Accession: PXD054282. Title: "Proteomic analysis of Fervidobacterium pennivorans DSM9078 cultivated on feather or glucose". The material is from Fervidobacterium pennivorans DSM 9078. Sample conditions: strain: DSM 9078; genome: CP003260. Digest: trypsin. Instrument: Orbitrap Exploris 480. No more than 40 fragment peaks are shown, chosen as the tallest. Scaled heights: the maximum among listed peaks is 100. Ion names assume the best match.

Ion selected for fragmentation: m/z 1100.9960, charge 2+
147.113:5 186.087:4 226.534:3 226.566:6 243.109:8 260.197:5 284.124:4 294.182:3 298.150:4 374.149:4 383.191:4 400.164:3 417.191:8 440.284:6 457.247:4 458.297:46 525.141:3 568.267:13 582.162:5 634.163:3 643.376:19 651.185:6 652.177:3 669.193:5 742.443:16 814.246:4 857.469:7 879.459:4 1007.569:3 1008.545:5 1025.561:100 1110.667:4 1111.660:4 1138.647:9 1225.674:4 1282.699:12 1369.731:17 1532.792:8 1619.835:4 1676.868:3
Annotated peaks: 147.113 -> y1, 186.087 -> b2, 243.109 -> b3, 260.197 -> y2, 284.124 -> int(PAD), 374.149 -> b4, 383.191 -> int(PADV), 440.284 -> y4-H2O, 458.297 -> y4, 525.141 -> b5, 582.162 -> b6, 643.376 -> y6, 651.185 -> b7-H2O, 652.177 -> b7-NH3, 669.193 -> b7, 742.443 -> y7, 814.246 -> b8-H2O, 857.469 -> y8, 1008.545 -> y10-NH3, 1025.561 -> y10, 1138.647 -> y11, 1225.674 -> y12, 1282.699 -> y13, 1369.731 -> y14, 1532.792 -> y15, 1619.835 -> y16
Leading candidate: GQGMC[Trioxidation]GSYSGSIPADVGQPTIK (0.90)
Formula: C90H145N25O35S2
Calculated mass: 2199.9776 Da
Share of listed intensity explained: 83%
Bond coverage: 17 of 21
Neutral mass: 2199.977 Da
Order not shown by the fragments: G1-Q2, P13-A14, G17-Q18, P19-T20